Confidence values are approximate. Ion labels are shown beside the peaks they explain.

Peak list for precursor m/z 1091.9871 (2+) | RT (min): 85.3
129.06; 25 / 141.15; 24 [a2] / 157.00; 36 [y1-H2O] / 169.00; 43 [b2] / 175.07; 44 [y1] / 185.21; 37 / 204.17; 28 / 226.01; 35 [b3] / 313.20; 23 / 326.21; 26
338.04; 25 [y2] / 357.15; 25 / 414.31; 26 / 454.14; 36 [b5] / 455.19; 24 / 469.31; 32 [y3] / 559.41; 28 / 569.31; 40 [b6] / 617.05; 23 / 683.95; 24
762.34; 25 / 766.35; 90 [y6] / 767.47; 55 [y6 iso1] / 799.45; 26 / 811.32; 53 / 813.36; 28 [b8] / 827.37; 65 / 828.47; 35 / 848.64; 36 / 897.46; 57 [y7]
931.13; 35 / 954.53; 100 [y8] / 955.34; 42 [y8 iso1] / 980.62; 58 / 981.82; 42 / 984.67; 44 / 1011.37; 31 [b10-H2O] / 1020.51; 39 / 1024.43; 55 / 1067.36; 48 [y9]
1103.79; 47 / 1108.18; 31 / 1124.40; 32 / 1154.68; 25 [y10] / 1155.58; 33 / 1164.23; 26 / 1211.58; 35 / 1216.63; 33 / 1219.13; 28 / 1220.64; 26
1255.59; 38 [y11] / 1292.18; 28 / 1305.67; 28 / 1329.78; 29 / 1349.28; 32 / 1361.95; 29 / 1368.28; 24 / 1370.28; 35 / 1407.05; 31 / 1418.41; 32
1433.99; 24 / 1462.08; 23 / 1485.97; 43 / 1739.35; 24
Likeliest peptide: PAGLDDEDDTSIGMPSLMYR (confidence 99%)
Formula: C91H143N23O35S2
Theoretical neutral mass: 2181.9558 Da
Precursor error: +1.7 ppm
Intensity explained: 36%
Bonds covered: 14 of 19
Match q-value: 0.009
Protein: Reticulophagy regulator 3 (Retreg3, Q9CQV4)
Protein positions: 340-359
Neutral mass: 2181.960 Da
Specificity: one end was not made by the enzyme
Order not shown by the fragments: P1-A2, L4-D5, E7-D8, P15-L17

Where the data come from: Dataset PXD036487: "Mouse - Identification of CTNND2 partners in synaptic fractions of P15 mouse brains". Species sampled: Mus musculus. Brain subcellular fractionation gave CHAPS-solubilised synaptic membranes; co-IP used anti-CTNND2 or IgG cross-linked to protein G magnetic beads; on-bead trypsin/LysC digestion; C18 StageTip desalting; LC-MS/MS on an Orbitrap Fusion. Sample details: strain: Swiss; material: brain synaptic membrane fraction; time: postnatal day 15. The proteins had been digested by trypsin. Note that the data were acquired on Orbitrap Fusion with HCD fragmentation. Fragment masses are of low resolution, good to about 0.5 m/z.